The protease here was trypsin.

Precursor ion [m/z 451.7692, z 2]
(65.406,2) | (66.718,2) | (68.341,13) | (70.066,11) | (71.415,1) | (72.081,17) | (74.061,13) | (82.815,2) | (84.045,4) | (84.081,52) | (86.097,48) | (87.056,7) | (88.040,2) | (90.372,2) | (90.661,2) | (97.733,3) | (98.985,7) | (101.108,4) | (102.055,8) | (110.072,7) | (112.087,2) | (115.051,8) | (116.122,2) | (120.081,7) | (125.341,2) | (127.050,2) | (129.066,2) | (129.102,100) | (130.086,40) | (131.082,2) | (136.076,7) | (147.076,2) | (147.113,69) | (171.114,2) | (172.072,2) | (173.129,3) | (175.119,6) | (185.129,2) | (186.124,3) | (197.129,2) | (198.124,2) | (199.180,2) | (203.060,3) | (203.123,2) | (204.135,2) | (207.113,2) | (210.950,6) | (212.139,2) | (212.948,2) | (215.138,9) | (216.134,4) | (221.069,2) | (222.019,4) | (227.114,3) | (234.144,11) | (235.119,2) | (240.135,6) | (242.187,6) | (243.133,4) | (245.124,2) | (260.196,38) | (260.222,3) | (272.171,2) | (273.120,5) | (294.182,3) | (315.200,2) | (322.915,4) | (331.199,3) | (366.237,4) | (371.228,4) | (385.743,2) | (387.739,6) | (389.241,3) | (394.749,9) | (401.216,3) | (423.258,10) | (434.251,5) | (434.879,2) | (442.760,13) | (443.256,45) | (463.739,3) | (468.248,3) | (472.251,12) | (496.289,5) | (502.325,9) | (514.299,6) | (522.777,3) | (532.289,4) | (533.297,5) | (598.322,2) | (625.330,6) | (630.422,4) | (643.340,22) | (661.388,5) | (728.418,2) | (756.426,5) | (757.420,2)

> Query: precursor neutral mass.
901.524 Da [(m/z − 1.00728) × 2].

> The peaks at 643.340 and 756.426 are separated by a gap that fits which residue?
The gap is 113.086, which matches leucine or isoleucine (L/I), residue mass 113.084.

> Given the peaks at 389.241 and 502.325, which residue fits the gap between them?
A difference of 113.084 is observed; it matches leucine or isoleucine (L/I), residue mass 113.084.

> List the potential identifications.
GGGTKLEIK, confident

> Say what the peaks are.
[(129.102, "y1-H2O"), (147.113, "y1"), (84.081, "K-NH3 immonium"), (86.097, "L/I immonium"), (443.256, "precursor-NH3(2+)"), (130.086, "y1-NH3"), (260.196, "y2"), (643.340, "b7"), (442.760, "precursor-H2O(2+)"), (74.061, "T immonium"), (423.258, "y8(2+)"), (394.749, "y7(2+)"), (215.138, "internal-LE-CO"), (502.325, "y4"), (115.051, "b2"), (102.055, "E immonium"), (87.056, "a2"), (514.299, "b6"), (242.187, "y2-H2O"), (625.330, "b7-H2O"), (496.289, "b6-H2O"), (273.120, "b4"), (756.426, "b8"), (84.045, "E-H2O immonium"), (630.422, "y5"), (366.237, "y6(2+)"), (243.133, "internal-LE"), (101.108, "K immonium"), (371.228, "y3-H2O"), (401.216, "b5"), (389.241, "y3"), (172.072, "b3"), (385.743, "y7-H2O(2+)"), (245.124, "a4")]